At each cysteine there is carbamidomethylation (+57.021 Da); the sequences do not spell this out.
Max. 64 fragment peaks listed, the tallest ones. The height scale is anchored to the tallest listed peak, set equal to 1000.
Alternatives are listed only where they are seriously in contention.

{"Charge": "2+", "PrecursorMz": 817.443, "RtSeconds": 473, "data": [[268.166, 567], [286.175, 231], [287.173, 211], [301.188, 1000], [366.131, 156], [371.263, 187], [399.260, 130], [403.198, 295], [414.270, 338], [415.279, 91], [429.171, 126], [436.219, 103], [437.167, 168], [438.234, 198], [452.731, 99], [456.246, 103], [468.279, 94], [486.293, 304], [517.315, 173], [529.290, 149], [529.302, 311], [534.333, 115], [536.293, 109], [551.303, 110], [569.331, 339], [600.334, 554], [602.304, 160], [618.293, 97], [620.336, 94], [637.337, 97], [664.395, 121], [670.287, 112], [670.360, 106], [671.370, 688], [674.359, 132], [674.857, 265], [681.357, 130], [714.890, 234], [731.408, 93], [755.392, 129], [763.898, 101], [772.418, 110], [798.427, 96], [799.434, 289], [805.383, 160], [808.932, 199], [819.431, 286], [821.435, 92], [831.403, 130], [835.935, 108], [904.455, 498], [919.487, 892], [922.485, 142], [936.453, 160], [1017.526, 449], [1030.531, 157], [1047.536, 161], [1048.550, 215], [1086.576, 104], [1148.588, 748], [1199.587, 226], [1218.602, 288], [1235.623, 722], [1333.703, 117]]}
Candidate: ATLISTQTFAADLPGK
Estimated confidence: 0.99
Mods: none
Matched intensity: 57%
Bond coverage: 10 of 15
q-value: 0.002
Precursor neutral mass: 1632.871 Da
Peptide ends: one end was not made by the enzyme
Stretches of unproven order: A1-L3, T8-F9, P14-K16
Assigned peaks:
y_3	301.19
y_4	414.27
y_5	529.30
y_6	600.33
y_7	671.37
y_9	919.49
y_10	1047.54
y_11	1148.59
y_12	1235.62
y_13++	674.86
b_3	286.18
b_4	399.26
b_5	486.29
b_13	1333.70
y_12-NH3	1218.60
b_3-H2O	268.17
b_5-H2O	468.28
b_6-H2O	569.33
b_8-H2O	798.43
b_10-NH3	1017.53
a_4	371.26
prec-NH3++	808.93

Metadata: The peptides result from digestion with trypsin. Data were collected on Bruker Daltonics timsTOF series.